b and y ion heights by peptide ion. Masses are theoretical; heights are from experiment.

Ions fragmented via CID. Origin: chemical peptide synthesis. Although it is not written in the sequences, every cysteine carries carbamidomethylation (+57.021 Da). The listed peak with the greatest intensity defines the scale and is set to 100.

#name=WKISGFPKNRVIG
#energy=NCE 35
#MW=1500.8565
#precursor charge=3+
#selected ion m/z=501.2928
MZ	rel. int.	assignment
158.094	2	b2²⁺
189.123	1	y2
258.152	1	b4²⁺
288.192	1	y3
315.182	5	b2
343.719	1	y6²⁺
360.197	1	b6²⁺
392.245	12	y7²⁺
428.266	5	b3
444.293	3	y4
472.771	6	b8²⁺
494.290	3	y9²⁺
515.298	1	b4
537.806	19	y10²⁺
558.336	5	y5
572.319	1	b5
594.348	100	y11²⁺
607.843	1	b10²⁺
657.378	1	b11²⁺
658.396	34	y12²⁺
686.431	2	y6
713.919	1	b12²⁺
719.388	3	b6
783.484	6	y7
816.440	1	b7
930.552	1	y8
944.535	1	b8
987.573	1	y9
1074.605	1	y10
1187.690	1	y11

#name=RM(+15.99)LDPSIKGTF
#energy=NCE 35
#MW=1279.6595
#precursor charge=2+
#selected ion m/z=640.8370
MZ	rel. int.	assignment
267.134	1	y2
283.171	1	y5²⁺
304.144	1	b2
315.157	1	b5²⁺
324.155	1	y3
326.687	1	y6²⁺
375.213	1	y7²⁺
415.215	1	b7²⁺
417.228	2	b3
432.727	1	y8²⁺
452.250	20	y4
479.263	1	b8²⁺
489.269	1	y9²⁺
507.774	11	b9²⁺
532.255	100	b4
558.298	33	b10²⁺
562.786	1	y10²⁺
565.334	4	y5
629.308	1	b5
652.366	2	y6
716.340	8	b6
749.419	76	y7
829.424	50	b7
864.446	1	y8
957.519	11	b8
977.530	1	y9
1014.540	1	b9
1115.588	1	b10
1124.566	1	y10

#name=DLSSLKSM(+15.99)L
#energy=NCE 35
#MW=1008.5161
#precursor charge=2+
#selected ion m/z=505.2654
MZ	rel. int.	assignment
229.118	34	b2
279.137	1	y2
304.178	1	y5²⁺
316.150	14	b3
322.684	1	b6²⁺
347.694	1	y6²⁺
366.169	8	y3
366.200	8	b7²⁺
391.210	8	y7²⁺
403.182	3	b4
439.718	21	b8²⁺
447.752	4	y8²⁺
494.264	19	y4
516.266	8	b5
607.348	18	y5
644.361	3	b6
694.380	30	y6
731.393	2	b7
781.412	100	y7
878.429	19	b8
894.496	1	y8

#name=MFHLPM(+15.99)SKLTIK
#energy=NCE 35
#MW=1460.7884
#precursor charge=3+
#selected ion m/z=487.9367
MZ	rel. int.	assignment
130.602	1	y2²⁺
147.113	4	y1
181.126	1	y3²⁺
208.591	1	b3²⁺
260.197	3	y2
265.133	1	b4²⁺
279.116	10	b2
313.660	2	b5²⁺
345.231	1	y6²⁺
361.245	2	y3
387.177	2	b6²⁺
416.175	19	b3
430.693	3	b7²⁺
467.276	63	y8²⁺
474.329	9	y4
494.741	2	b8²⁺
523.818	41	y9²⁺
529.259	10	b4
551.283	5	b9²⁺
592.347	100	y10²⁺
601.807	6	b10²⁺
602.424	9	y5
626.312	3	b5
658.349	13	b11²⁺
665.881	36	y11²⁺
689.456	6	y6
773.347	2	b6
836.491	1	y7
860.379	1	b7
933.544	15	y8
988.474	1	b8
1046.628	1	y9
1101.558	1	b9
1202.606	1	b10

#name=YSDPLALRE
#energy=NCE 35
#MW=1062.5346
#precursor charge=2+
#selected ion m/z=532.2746
MZ	rel. int.	assignment
251.103	19	b2
301.187	1	y5²⁺
304.162	20	y2
349.713	16	y6²⁺
366.130	35	b3
407.227	35	y7²⁺
417.246	24	y3
450.743	1	y8²⁺
458.748	23	b8²⁺
463.182	3	b4
488.283	23	y4
576.266	11	b5
601.367	8	y5
647.304	13	b6
698.420	100	y6
760.388	13	b7
813.446	54	y7
900.479	9	y8
916.489	8	b8

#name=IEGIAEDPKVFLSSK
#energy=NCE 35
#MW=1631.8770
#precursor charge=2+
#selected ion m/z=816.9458
MZ	rel. int.	assignment
234.145	1	y2
243.134	3	b2
300.155	8	b3
321.177	4	y3
404.750	1	y7²⁺
413.239	4	b4
434.261	3	y4
453.276	3	y8²⁺
477.251	1	b9²⁺
484.277	2	b5
510.790	1	y9²⁺
575.311	1	y10²⁺
581.329	10	y5
600.319	1	b11²⁺
610.830	13	y11²⁺
613.319	3	b6
656.861	1	b12²⁺
667.372	4	y12²⁺
680.398	4	y6
695.882	50	y13²⁺
700.377	5	b13²⁺
728.346	26	b7
760.404	14	y14²⁺
808.493	6	y7
825.399	1	b8
905.545	100	y8
953.494	1	b9
1020.572	19	y9
1052.562	6	b10
1149.615	21	y10
1199.631	4	b11
1220.652	38	y11
1312.715	6	b12
1333.736	1	y12
1390.758	6	y13
1399.747	3	b13
1486.779	2	b14
1519.800	1	y14

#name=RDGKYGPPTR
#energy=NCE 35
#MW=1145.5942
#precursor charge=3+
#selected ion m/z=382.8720
MZ	rel. int.	assignment
165.082	1	b3²⁺
175.119	10	y1
187.113	2	y3²⁺
229.130	3	b4²⁺
235.640	92	y4²⁺
264.150	9	y5²⁺
272.135	29	b2
276.167	5	y2
310.661	54	b5²⁺
329.157	8	b3
339.172	37	b6²⁺
345.682	31	y6²⁺
373.219	100	y3
409.730	3	y7²⁺
436.225	2	b8²⁺
438.240	29	y8²⁺
457.252	74	b4
470.272	74	y4
486.749	6	b9²⁺
495.754	6	y9²⁺
527.294	86	y5
620.315	12	b5
677.337	17	b6
690.357	16	y6
774.389	1	b7
818.452	1	y7
875.473	1	y8
990.500	1	y9

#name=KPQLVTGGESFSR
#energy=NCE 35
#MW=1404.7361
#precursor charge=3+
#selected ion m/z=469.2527
MZ	rel. int.	assignment
175.119	4	y1
205.113	1	y3²⁺
226.155	7	b2
234.152	1	b4²⁺
248.629	15	y4²⁺
262.151	20	y2
283.687	5	b5²⁺
313.151	6	y5²⁺
334.211	19	b6²⁺
341.661	7	y6²⁺
354.214	13	b3
362.721	7	b7²⁺
370.172	25	y7²⁺
391.232	16	b8²⁺
409.219	51	y3
420.696	51	y8²⁺
455.753	100	b9²⁺
467.298	1	b4
470.230	1	y9²⁺
496.251	88	y4
499.269	52	b10²⁺
526.772	2	y10²⁺
566.366	44	b5
572.803	14	b11²⁺
590.801	8	y11²⁺
616.320	8	b12²⁺
625.294	14	y5
639.328	1	y12²⁺
667.414	32	b6
682.315	13	y6
724.435	14	b7
739.337	14	y7
781.457	8	b8
840.385	8	y8
910.499	9	b9
997.531	1	b10

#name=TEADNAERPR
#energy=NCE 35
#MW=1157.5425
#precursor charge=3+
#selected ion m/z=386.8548
MZ	rel. int.	assignment
175.119	1	y1
214.640	1	y3²⁺
231.098	12	b2
272.172	2	y2
279.161	1	y4²⁺
302.135	1	b3
371.701	8	y6²⁺
417.162	1	b4
428.273	1	y3
429.215	5	y7²⁺
444.196	1	b8²⁺
464.733	100	y8²⁺
492.723	1	b9²⁺
529.255	9	y9²⁺
531.205	1	b5
557.315	1	y4
602.242	1	b6
628.353	1	y5
731.284	1	b7

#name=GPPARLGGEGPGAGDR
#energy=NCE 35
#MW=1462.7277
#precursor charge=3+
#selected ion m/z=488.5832
MZ	rel. int.	assignment
155.081	3	b2
175.119	1	y1
240.140	1	b5²⁺
252.134	1	b3
286.643	5	y6²⁺
290.146	1	y2
296.682	1	b6²⁺
315.154	3	y7²⁺
323.171	1	b4
325.193	1	b7²⁺
347.167	2	y3
353.703	1	b8²⁺
379.675	1	y8²⁺
408.186	1	y9²⁺
418.204	3	y4
418.225	3	b9²⁺
436.696	1	y10²⁺
446.735	4	b10²⁺
475.226	3	y5
479.272	4	b5
493.239	1	y11²⁺
495.262	1	b11²⁺
523.773	1	b12²⁺
559.291	3	b13²⁺
571.289	1	y12²⁺
572.279	4	y6
587.802	1	b14²⁺
592.357	1	b6
606.808	4	y13²⁺
629.300	2	y7
645.315	1	b15²⁺
649.378	1	b7
655.334	100	y14²⁺
703.860	1	y15²⁺
706.399	1	b8
758.343	1	y8
815.364	1	y9
835.442	2	b9
872.386	1	y10
892.464	2	b10
985.470	1	y11
1046.538	1	b12

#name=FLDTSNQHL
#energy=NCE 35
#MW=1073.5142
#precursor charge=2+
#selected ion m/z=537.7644
MZ	rel. int.	assignment
256.135	1	y4²⁺
261.160	29	b2
269.161	2	y2
299.651	1	y5²⁺
350.175	1	y6²⁺
376.187	15	b3
397.219	2	y3
407.688	2	y7²⁺
464.230	4	y8²⁺
472.217	8	b8²⁺
477.234	8	b4
511.262	12	y4
564.266	3	b5
598.294	18	y5
678.309	1	b6
699.342	23	y6
806.368	1	b7
814.369	100	y7
927.453	3	y8
943.427	1	b8

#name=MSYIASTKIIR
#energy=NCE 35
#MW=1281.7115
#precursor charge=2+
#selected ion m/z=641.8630
MZ	rel. int.	assignment
219.080	4	b2
288.203	8	y2
315.719	3	y5²⁺
382.143	23	b3
394.753	6	y7²⁺
401.287	12	y3
451.295	17	y8²⁺
495.227	14	b4
498.265	2	b9²⁺
529.382	14	y4
532.827	57	y9²⁺
566.264	10	b5
576.343	27	y10²⁺
630.430	19	y5
653.296	1	b6
717.462	54	y6
788.499	100	y7
882.439	4	b8
901.583	32	y8
995.523	7	b9
1064.646	13	y9
1108.607	12	b10
1151.678	5	y10